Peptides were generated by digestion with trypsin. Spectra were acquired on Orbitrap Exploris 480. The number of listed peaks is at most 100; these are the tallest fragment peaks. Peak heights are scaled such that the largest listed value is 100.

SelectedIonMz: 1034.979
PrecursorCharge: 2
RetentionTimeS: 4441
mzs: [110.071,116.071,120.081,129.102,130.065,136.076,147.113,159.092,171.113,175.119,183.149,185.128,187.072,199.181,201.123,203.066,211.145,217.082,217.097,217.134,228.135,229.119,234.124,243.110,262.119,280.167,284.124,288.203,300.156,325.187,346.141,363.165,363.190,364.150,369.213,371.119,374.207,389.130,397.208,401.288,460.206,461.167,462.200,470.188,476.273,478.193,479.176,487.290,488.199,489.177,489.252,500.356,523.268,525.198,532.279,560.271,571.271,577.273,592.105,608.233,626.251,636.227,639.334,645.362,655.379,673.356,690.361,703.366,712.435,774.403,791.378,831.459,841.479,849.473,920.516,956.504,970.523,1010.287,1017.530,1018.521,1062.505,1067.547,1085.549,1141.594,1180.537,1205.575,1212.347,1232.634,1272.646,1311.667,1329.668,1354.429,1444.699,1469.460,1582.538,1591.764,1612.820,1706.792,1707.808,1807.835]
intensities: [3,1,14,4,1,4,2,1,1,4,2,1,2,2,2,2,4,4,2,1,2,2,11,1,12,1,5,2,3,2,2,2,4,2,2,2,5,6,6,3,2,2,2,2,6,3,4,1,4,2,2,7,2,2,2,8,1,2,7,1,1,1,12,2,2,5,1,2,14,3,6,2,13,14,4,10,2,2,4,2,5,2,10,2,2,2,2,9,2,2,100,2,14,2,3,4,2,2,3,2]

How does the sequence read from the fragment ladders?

The neutral mass calculated from the precursor m/z 1034.979 and charge 2+ is 2067.943 Da.

Reading from the C-terminal end, the y series starts at water plus a proton (19.018):
y1 175.119: +156.101 = R
y2 288.203: +113.084 = L/I
y3 401.288: +113.085 = L/I
y4 500.356: +99.068 = V
y6 712.435: +212.079 = a gap that may be D + P (this step gives no order)
y7 841.479: +129.044 = E
y8 956.504: +115.025 = D
y9 1085.549: +129.045 = E
y11 1329.668: +244.119 = a gap that may be F + P, or L/I + M (this step gives no order)
y12 1444.699: +115.031 = D
y13 1591.764: +147.065 = F
y14 1706.792: +115.028 = D
y15 1807.835: +101.043 = T
Last y -> MH+ (whole peptide): 261.12 = a gap that may be F + N (this step gives no order)

b series, N-terminal end first, starting from the mass of a proton (1.007):
b2 262.119: +261.112 = a gap that may be F + N (this step gives no order)
b3 363.165: +101.046 = T
b4 478.193: +115.028 = D

Result: <261.112>TDFD<244.119>EDE<212.079>VLLR, incomplete where a mass is shown. Mass does not tell L from I, so L stands for either.

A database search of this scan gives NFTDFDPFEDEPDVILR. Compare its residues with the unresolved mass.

261.112 Da is NF, whose residues add up to 261.111.
244.119 Da is PF, whose residues add up to 244.121.
212.079 Da is PD, whose residues add up to 212.080.
Total: 2067.943 Da calculated, 2067.943 Da from the precursor.

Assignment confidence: confident
Fragment assignments: y1 = 175.119, y2 = 288.203, y3 = 401.288, y4 = 500.356, y6 = 712.435, y7 = 841.479, y8 = 956.504, y9 = 1085.549, y11 = 1329.668, y12 = 1444.699, y13 = 1591.764, y14 = 1706.792, y15 = 1807.835, b2 = 262.119, b3 = 363.165, b4 = 478.193, y9-H2O = 1067.547, y11-H2O = 1311.667, b3-NH3 = 346.141, b4-NH3 = 461.167, b5-NH3 = 608.233, a2 = 234.124, internal-TD = 217.082, internal-FTD = 364.150, internal-TDFD = 479.176, Imm-F = 120.081, y14 isotope = 1707.808